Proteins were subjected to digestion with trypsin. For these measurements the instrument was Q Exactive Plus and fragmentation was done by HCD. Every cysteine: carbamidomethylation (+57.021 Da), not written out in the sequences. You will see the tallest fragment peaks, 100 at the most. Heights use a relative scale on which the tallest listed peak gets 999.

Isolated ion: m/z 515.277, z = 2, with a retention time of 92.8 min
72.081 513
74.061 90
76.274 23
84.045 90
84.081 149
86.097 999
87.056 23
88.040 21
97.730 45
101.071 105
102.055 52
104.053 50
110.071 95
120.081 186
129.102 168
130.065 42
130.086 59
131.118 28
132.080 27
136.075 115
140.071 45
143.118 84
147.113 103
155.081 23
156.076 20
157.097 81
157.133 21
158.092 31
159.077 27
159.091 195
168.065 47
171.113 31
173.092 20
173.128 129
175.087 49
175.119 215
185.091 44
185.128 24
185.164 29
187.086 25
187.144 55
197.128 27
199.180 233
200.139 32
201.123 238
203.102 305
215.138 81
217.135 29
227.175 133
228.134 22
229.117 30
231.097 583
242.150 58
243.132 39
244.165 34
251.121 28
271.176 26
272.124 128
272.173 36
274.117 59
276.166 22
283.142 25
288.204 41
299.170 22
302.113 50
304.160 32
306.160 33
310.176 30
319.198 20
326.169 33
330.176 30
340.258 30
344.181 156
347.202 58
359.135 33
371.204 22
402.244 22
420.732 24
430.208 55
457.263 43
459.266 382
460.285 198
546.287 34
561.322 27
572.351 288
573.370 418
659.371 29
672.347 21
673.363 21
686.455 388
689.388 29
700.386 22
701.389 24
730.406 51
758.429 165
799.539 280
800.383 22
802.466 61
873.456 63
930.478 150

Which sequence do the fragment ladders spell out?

Precursor m/z 515.277 at 2+ works out to 1028.539 Da neutral mass.

Stepping through the y ions from the C-terminus, beginning from water plus a proton (19.018):
y1 175.119: +156.101 = R
y2 288.204: +113.085 = L/I
y3 402.244: +114.040 = N
y4 459.266: +57.022 = G
y5 572.351: +113.085 = L/I
y6 758.429: +186.078 = W
y7 873.456: +115.027 = D
y8 930.478: +57.022 = G
From the last y ion up to MH+: 99.07 = V

Here is the b series, read from the N-terminus and starting from a proton (1.007):
b 157.097: +156.090 = possibly R, or G + V (order not shown)
b 272.124: +115.027 = D

The matching peptide is VGDWLGNIR; 1028.540 Da is its calculated mass. The ladders do not distinguish L from I.

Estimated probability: 99%
Explained peaks: 86.097 [imm. L/I], 72.081 [imm. V], 459.266 [y4], 572.351 [y5], 175.119 [y1], 159.091 [imm. W], 129.102 [a2], 758.429 [y6], 930.478 [y8], 272.124 [b3], 157.097 [b2], 873.456 [y7], 288.204 [y2], 359.135 [internal GDW], 158.092 [y1-17], 271.176 [y2-17], 87.056 [imm. N], 402.244 [y3], 371.204 [y6-17^2+], 88.040 [imm. D]
Probably mixed in: TEIIILATR, charge 2, m/z 515.32; its peaks: 231.097 [b2], 276.166 [y2], 344.181 [b3], 347.202 [y3], 457.263 [b4], 460.285 [y4], 573.370 [y5], 686.455 [y6], 799.539 [y7]